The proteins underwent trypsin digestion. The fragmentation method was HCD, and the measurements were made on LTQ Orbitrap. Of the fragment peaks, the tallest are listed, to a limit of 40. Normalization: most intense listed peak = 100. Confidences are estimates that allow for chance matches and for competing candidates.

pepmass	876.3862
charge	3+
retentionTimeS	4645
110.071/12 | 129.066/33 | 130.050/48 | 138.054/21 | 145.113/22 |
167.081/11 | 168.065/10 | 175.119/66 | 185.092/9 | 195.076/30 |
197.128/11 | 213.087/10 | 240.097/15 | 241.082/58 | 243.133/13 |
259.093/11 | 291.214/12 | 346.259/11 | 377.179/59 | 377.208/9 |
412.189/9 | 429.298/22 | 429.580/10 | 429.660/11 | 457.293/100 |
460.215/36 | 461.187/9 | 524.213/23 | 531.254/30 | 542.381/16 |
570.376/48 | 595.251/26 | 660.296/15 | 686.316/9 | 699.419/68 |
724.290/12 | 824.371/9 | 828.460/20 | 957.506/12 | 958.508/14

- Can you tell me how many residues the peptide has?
  Length: 21 residues.

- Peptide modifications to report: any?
  Yes, the peptide bears an iTRAQ 4-plex tag on the N-terminus, oxidation on M15 and oxidation on M18.

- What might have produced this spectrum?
  [iTRAQ4plex]-IAQLEEELEEEQGNM[Oxidation]EAM[Oxidation]SDR
Confidence in the match: 99%
Also possible: nothing close

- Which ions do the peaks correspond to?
  175.12 → y1
377.18 → y3
524.21 → y4
595.25 → y5
724.29 → y6
457.29 → b3
570.38 → b4
699.42 → b5
828.46 → b6
957.51 → b7
460.22 → y4-64
531.25 → y5-64
660.30 → y6-64
429.30 → a3
542.38 → a4
241.08 → int EE-18
243.13 → int LE
259.09 → int EE
958.51 → b7+i

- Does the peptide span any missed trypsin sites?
  The peptide contains none.

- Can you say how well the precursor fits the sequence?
  Since the calculated m/z is 876.3905, the error works out to -4.9 ppm.

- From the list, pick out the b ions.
  b3, b4, b5, b6 and b7.

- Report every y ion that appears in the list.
  y1, y3, y4, y5 and y6.